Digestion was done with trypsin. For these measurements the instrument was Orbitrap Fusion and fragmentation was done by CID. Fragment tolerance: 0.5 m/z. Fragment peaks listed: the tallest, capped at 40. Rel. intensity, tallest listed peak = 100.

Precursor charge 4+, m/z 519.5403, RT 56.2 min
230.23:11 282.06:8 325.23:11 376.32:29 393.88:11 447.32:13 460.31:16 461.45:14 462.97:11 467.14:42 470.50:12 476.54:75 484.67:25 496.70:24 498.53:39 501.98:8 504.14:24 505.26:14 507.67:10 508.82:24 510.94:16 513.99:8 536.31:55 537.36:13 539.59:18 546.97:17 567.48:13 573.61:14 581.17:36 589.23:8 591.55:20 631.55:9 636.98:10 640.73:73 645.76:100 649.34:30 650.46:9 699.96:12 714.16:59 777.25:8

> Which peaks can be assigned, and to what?
376.32 y1; 536.31 y2; 649.34 y3; 325.23 y3^2; 462.97 y7^3; 539.59 y9^3; 460.31 b2; 589.23 b3; 581.17 b6^2; 645.76 b7^2; 714.16 b8^2; 476.54 b8^3; 537.36 y2 iso1; 650.46 y3 iso1

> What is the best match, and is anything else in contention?
1. [+229.1629]-DDETIK[+229.1629]EHLC[+57.0215]K[+229.1629] (almost certain, 99%)

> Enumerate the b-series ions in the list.
b2, b3, b6, b7 and b8.

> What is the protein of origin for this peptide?
Lipid droplet-associated hydrolase (LDAH, Q9H6V9), residues 252 to 262.

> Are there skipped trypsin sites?
1; cleavage was missed after K6.